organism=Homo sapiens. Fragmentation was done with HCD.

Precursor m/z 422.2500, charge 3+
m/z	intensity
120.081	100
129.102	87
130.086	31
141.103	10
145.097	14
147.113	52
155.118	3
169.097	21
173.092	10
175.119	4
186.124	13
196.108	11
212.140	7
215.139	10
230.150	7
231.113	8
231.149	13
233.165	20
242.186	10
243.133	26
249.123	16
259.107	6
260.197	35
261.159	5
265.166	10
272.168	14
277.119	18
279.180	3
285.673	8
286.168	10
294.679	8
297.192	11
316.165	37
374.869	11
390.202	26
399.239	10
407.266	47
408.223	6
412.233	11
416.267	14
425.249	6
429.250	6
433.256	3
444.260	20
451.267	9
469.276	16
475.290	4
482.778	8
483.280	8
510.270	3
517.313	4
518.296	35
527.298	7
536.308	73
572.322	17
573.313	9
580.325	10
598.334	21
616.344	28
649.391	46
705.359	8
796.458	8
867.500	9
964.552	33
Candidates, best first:
1) ATKPAFLEFLK: very strong, 99%
Modified residues: none | Calculated mass: 1263.7227 Da | Error: +4.3 ppm | Intensity explained: 82% | From protein: Rho guanine nucleotide exchange factor 10 (ARHGEF10, O15013) | Protein positions: 534-544 | Residues the ladder does not order: A1-T2
Peak assignments: imm(F) (120.081), y1-H2O (129.102), y1-NH3 (130.086), int(PA-CO) (141.103), a2 (145.097), y1 (147.113), int(PA) (169.097), b2 (173.092), int(TK-H2O) (212.140), int(LE-CO) (215.139), int(TK) (230.150), int(FL-CO) (233.165), y2-H2O (242.186), int(LE) (243.133), int(EF-CO) (249.123), int(EF-H2O) (259.107), y2 (260.197), int(FL) (261.159), int(EF) (277.119), int(KPA) (297.192), int(PAF) (316.165), int(FLE) (390.202), y3 (407.266), y7-H2O 2+ (425.249), int(PAFL) (429.250), int(KPAF) (444.260), b5-H2O (451.267), b5 (469.276), y8 2+ (482.778), y8 2+ M+1 (483.280), y4-H2O (518.296), y4 (536.308), b6-H2O (598.334), b6 (616.344), y5 (649.391), int(PAFLEF) (705.359), y6 (796.458), y7 (867.500), y8 (964.552)